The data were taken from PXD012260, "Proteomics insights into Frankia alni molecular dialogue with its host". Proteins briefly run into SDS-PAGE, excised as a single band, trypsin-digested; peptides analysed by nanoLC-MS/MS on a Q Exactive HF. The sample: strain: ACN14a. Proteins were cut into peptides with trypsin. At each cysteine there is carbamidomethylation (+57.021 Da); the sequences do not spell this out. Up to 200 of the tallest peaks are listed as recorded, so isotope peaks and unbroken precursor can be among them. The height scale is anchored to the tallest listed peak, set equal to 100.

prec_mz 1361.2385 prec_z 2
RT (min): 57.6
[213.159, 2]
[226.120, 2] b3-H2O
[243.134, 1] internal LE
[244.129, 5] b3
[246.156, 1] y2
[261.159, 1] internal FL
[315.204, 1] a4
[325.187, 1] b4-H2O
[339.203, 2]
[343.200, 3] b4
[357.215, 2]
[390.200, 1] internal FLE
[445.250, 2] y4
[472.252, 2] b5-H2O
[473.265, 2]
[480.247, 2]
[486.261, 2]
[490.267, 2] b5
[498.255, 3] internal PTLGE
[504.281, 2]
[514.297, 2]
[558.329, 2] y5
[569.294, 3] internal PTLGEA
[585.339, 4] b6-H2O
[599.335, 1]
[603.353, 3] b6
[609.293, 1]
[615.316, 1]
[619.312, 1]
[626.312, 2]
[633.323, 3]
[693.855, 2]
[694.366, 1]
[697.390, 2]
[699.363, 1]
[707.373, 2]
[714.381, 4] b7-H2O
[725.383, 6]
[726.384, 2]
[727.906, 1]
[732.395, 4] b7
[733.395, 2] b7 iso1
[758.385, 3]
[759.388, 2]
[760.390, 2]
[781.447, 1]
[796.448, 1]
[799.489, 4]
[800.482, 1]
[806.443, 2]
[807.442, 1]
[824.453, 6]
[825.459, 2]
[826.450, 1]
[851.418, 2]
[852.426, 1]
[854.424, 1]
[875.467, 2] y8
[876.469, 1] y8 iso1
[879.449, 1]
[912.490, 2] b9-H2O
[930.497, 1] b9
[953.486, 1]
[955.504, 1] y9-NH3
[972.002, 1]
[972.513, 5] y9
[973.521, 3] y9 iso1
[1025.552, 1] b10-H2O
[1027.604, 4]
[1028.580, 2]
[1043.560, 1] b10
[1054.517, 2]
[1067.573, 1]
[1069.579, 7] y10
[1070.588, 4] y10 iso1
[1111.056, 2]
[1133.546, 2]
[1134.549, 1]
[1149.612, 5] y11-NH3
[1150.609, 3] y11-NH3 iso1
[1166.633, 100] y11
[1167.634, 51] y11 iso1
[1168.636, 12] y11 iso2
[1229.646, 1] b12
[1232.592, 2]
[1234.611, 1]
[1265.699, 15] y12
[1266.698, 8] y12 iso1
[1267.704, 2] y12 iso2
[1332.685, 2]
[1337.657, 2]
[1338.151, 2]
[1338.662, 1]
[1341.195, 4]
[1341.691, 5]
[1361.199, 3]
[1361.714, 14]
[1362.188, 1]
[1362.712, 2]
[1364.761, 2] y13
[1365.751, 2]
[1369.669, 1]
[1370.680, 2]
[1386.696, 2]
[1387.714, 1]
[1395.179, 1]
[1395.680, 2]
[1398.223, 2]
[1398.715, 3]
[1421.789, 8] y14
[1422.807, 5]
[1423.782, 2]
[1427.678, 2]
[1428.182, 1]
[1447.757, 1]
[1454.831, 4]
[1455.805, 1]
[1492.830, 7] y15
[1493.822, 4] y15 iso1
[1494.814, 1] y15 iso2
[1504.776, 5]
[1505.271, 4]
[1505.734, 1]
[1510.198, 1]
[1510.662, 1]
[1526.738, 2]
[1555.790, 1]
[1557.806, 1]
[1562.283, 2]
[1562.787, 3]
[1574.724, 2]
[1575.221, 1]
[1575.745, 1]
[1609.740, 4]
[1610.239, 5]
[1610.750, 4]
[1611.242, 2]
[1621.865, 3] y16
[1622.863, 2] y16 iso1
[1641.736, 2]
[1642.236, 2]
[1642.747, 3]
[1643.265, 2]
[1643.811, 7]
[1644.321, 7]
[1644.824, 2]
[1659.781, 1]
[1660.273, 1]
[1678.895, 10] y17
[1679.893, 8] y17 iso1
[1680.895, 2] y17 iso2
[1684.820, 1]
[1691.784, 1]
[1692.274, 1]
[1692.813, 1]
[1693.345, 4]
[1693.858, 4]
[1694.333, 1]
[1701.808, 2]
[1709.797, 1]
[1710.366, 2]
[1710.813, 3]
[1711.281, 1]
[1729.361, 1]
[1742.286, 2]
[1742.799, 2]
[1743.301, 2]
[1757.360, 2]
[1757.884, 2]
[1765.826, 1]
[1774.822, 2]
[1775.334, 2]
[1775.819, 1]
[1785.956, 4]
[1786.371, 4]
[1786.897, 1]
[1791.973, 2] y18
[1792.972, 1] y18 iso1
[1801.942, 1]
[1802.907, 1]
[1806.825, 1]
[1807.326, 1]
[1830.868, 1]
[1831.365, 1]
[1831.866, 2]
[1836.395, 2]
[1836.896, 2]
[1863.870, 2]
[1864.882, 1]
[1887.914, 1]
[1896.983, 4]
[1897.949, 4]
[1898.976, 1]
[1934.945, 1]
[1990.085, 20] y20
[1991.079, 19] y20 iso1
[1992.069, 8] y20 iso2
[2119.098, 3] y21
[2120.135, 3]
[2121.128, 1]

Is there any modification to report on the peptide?
None.

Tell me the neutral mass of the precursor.
(m/z − 1.00728) × 2 = 2720.462 Da.

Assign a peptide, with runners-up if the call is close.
{"TAAVFLEPTLGEAGVVPPPPGYLAQAR": "confident"}

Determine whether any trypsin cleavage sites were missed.
No missed cleavages.